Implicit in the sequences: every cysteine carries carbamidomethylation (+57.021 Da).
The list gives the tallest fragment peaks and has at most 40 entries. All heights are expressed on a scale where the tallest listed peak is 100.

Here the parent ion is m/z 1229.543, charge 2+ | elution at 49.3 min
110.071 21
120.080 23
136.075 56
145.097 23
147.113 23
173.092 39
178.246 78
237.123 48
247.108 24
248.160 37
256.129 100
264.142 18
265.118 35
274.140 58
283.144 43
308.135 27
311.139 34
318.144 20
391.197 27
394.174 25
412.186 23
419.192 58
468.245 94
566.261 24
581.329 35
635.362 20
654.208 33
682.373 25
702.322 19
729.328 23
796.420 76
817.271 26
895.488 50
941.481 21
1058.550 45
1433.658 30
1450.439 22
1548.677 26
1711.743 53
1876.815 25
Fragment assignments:
| m/z | ion |
|---|---|
| 256.129 | b3-H2O |
| 468.245 | y4 |
| 796.420 | y7 |
| 274.140 | b3 |
| 419.192 | b4-H2O |
| 136.075 | imm. Y |
| 1711.743 | y14 |
| 895.488 | y8 |
| 237.123 | internal TY-CO |
| 1058.550 | y9 |
| 283.144 | internal YF-CO |
| 173.092 | b2 |
| 248.160 | y2 |
| 581.329 | y5 |
| 265.118 | internal TY |
| 311.139 | internal YF |
| 1433.658 | y12 |
| 1548.677 | y13 |
| 682.373 | y6 |
| 394.174 | internal TYF-H2O |
| 566.261 | b5-H2O |
| 247.108 | internal TY-H2O |
| 145.097 | a2 |
| 147.113 | y1 |
| 729.328 | b6-H2O |
| 120.080 | imm. F |
| 412.186 | internal TYF |
Proposed peptide: TATYFYYDDEMYVNTIGYTK, near certain
Modifications: none | Formula: C114H156N22O37S | Calculated mass: 2457.0722 Da | Backbone bonds with an ion: 13 of 19 | Precursor neutral mass: 2457.071 Da | Stretches of unproven order: T1-A2, Y4-Y6, D9-M11, G17-Y18

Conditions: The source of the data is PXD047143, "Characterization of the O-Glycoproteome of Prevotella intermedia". Species: Prevotella intermedia ATCC 25611 = DSM 20706. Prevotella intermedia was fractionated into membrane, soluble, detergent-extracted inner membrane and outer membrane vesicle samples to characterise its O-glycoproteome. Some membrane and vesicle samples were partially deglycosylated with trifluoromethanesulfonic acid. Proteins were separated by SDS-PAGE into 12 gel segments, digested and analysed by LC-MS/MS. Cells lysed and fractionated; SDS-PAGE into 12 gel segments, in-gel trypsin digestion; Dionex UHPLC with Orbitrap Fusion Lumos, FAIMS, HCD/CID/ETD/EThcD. Conditions of this sample: strain: ATCC 25611. The peptides come from proteins digested with trypsin. Which instrument? Orbitrap Fusion Lumos.